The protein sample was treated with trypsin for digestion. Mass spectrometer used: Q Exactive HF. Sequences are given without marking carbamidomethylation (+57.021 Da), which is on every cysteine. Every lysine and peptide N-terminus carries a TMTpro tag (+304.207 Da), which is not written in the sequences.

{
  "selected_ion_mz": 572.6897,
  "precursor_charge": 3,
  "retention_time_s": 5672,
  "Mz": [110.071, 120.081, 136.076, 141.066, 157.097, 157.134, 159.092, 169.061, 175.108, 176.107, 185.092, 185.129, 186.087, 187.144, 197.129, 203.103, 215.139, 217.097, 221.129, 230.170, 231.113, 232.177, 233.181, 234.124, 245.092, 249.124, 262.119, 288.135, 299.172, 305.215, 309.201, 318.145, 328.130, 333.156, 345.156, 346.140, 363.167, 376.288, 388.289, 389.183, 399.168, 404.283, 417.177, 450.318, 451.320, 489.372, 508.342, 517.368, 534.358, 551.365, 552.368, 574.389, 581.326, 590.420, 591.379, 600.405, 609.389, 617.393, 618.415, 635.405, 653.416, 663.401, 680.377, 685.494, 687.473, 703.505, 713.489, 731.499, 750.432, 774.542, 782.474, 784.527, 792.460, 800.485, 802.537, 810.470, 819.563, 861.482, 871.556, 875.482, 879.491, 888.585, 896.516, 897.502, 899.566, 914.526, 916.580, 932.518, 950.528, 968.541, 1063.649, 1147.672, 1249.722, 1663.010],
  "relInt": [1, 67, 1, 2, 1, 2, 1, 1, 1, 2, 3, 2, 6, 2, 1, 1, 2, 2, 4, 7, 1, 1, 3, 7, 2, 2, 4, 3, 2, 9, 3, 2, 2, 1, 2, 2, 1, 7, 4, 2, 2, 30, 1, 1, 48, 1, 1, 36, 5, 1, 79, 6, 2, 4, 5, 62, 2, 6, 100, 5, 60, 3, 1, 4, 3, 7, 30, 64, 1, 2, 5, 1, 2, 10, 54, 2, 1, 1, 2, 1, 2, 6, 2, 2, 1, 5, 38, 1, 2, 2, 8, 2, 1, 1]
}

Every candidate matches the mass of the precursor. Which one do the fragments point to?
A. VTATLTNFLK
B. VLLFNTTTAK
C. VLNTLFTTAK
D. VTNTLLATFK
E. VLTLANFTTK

Answer: E, VLTLANFTTK. How many b and y ions match? 2 for A, 3 for B, 3 for C, 2 for D and 12 for E.

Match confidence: very strong, 99%
Explained peaks:
| m/z | ion |
|---|---|
| 618.415 | b3 |
| 552.368 | y2 |
| 120.081 | imm. F |
| 731.499 | b4 |
| 600.405 | b3-H2O |
| 653.416 | y3 |
| 802.537 | b5 |
| 451.320 | y1 |
| 916.580 | b6 |
| 517.368 | b2 |
| 404.283 | b1 |
| 713.489 | b4-H2O |
| 800.485 | y4 |
| 305.215 | intact tag |
| 1063.649 | b7 |
| 234.124 | internal NF-CO |
| 703.505 | a4 |
| 376.288 | a1 |
| 186.087 | internal AN |
| 888.585 | a6 |
| 534.358 | y2-H2O |
| 782.474 | y4-H2O |
| 914.526 | y5 |
| 635.405 | y3-H2O |
| 221.129 | internal FT-CO |
| 590.420 | a3 |
| 262.119 | internal NF |
| 185.092 | internal TT-H2O |
| 1147.672 | b8-NH3 |
| 897.502 | y5-NH3 |
| 187.144 | internal LT-CO |
| 774.542 | a5 |
| 299.172 | internal LAN |
| 249.124 | internal FT |
| 185.129 | internal LA |
| 345.156 | internal NFT-H2O |
| 215.139 | internal LT |
| 157.134 | internal LA-CO |
| 896.516 | y5-H2O |
| 968.541 | y6-NH3 |
| 175.108 | internal TT-CO |
| 363.167 | internal NFT |
| 489.372 | a2 |
| 231.113 | internal FT-H2O |
| 197.129 | internal LT-H2O |
| 203.103 | internal TT |
| 333.156 | internal ANF |
| 784.527 | b5-H2O |